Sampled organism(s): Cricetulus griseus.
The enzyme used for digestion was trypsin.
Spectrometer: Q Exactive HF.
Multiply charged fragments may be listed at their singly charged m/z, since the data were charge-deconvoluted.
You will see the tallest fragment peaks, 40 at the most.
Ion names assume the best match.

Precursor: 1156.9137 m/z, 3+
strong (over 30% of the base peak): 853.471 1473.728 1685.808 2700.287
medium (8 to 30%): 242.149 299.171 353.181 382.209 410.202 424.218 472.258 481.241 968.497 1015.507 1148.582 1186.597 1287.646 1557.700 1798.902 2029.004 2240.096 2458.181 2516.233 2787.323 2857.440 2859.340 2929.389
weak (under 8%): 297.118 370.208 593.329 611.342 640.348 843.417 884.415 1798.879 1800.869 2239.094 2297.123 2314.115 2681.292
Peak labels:
242.149 b2
299.171 int QGL
353.181 b3-NH3
370.208 b3
410.202 b4-NH3
472.258 y4
593.329 b6-H2O
611.342 b6
640.348 y6
843.417 y15^2
853.471 y8
968.497 y9
1148.582 y21^2
1186.597 y11
1287.646 y12
1473.728 y13
1685.808 y15
1798.902 y16
2029.004 y18
2239.094 y20
2240.096 y20 13C
2516.233 y23
2700.287 y25
2787.323 y26
2929.389 y28
Peptide call: LQQGLAASPSGYGPLTELPDWTFADGRPAPPMK
Certainty: very high
Modified residues: none
Chemical formula: C157H238N40O47S
Calculated mass: 3467.7184 Da
Mass error: +0.3 ppm
Intensity explained: 81%
Bond coverage: 19 of 32
Precursor neutral mass: 3467.719 Da
Order taken from the database: L1-Q2, G4-L5, P9-S10, G11-Y12, P14-L15, T16-E17, P19-D20, F23-A24, G26-R27, P28-A29, P30-K33